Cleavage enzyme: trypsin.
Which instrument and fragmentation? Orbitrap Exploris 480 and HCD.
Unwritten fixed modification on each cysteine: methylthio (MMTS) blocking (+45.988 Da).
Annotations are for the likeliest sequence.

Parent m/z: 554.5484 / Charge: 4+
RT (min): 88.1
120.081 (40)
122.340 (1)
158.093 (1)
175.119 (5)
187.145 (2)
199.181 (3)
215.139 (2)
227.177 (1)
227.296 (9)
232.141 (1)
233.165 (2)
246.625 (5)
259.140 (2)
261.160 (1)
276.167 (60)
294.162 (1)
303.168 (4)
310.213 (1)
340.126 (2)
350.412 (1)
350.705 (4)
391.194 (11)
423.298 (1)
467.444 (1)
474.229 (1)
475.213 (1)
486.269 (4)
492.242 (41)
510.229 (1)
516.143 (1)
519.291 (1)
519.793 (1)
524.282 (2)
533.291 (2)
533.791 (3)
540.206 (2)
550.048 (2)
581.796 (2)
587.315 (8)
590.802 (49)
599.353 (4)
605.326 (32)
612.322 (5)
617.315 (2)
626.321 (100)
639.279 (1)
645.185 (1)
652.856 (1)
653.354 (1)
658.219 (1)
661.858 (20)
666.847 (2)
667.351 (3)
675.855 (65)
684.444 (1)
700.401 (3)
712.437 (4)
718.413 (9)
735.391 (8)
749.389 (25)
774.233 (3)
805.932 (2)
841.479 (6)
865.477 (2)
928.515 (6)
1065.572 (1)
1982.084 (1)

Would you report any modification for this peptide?
No, there is none to report.

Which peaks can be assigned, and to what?
y1: 175.119
y2: 276.167
y3: 391.194
y4: 492.242
y4^2: 246.625
y5: 605.326
y5^2: 303.168
y6: 718.413
y7: 865.477
b4: 486.269
b5: 599.353
b6: 712.437
b7: 841.479
b8: 928.515
b9: 1065.572
b9^2: 533.291
b10^2: 590.802
b11^2: 626.321
b12^2: 675.855
b13^2: 749.389
b14^2: 805.932
y1-17: 158.093
y2-17: 259.140
y4-18: 474.229
y4-17: 475.213
y5-18: 587.315
y5-18^2: 294.162
y6-18: 700.401
y6-18^2: 350.705
b9-18^2: 524.282
b10-18^2: 581.796
b11-18^2: 617.315
b12-18^2: 666.847
a6: 684.444
parent-18^4: 550.048
LT-28 internal: 187.145
LI-28 internal: 199.181
LT internal: 215.139
LI internal: 227.177
FL-28 internal: 233.165
FL internal: 261.160
SHD internal: 340.126
imm(F): 120.081
b12-18^2 isotope: 667.351

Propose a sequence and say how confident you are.
RLSELIESHDAVFLLTDTR
Confidence: 0.99

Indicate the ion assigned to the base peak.
The ion at m/z 626.321 is b11^2, corresponding to the first 11 residues (RLSELIESHDA), charge 2+.

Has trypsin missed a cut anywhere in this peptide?
1, on the C-terminal side of R1.

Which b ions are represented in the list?
b4, b5, b6, b7, b8, b9, b10, b11, b12, b13 and b14.

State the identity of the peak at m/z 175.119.
That's y1 at m/z 175.119, in other words the last residue (R), charge 1+.